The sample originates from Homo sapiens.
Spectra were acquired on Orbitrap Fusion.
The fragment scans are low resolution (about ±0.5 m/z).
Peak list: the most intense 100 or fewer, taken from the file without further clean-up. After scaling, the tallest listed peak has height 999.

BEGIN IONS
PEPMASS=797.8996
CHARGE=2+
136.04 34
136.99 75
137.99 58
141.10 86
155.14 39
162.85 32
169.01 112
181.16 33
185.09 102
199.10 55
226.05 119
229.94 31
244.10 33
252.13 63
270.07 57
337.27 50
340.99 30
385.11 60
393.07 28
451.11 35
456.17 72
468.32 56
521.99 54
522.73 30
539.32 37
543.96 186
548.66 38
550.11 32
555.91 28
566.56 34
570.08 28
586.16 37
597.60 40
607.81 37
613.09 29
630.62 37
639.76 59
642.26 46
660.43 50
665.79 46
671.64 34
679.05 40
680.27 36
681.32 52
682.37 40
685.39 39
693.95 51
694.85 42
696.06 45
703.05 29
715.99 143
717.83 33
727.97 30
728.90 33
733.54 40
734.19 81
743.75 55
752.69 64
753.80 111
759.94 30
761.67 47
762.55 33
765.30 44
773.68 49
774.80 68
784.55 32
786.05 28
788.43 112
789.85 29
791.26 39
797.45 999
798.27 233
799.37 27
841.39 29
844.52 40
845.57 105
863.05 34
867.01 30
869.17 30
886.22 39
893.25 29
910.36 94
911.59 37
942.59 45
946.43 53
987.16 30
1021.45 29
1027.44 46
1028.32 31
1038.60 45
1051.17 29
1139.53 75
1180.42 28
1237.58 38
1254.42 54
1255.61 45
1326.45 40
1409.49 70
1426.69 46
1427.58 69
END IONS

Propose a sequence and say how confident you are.
APTADTQTQNVNQAK[Label:13C(6)15N(2)] (0.99)

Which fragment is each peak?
[(136.99, "y1-H2O"), (141.10, "a2"), (155.14, "y1"), (169.01, "b2"), (226.05, "y2"), (252.13, "b3-H2O"), (270.07, "b3"), (340.99, "b4"), (456.17, "b5"), (468.32, "y4"), (681.32, "y6"), (685.39, "b7"), (753.80, "y14-H2O^2+ or y14-NH3^2+"), (910.36, "y8"), (1021.45, "y9-NH3"), (1038.60, "y9"), (1139.53, "y10"), (1254.42, "y11"), (1255.61, "y11 isotope"), (1426.69, "y13")]

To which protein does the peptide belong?
Melanoma-associated antigen D1 (MAGED1, Q9Y5V3), residues 190 to 204.

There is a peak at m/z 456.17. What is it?
You are looking at b5 at m/z 456.17, which corresponds to the first 5 residues (APTAD), charge 1+.

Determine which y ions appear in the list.
y1, y2, y4, y6, y8, y9, y10, y11 and y13.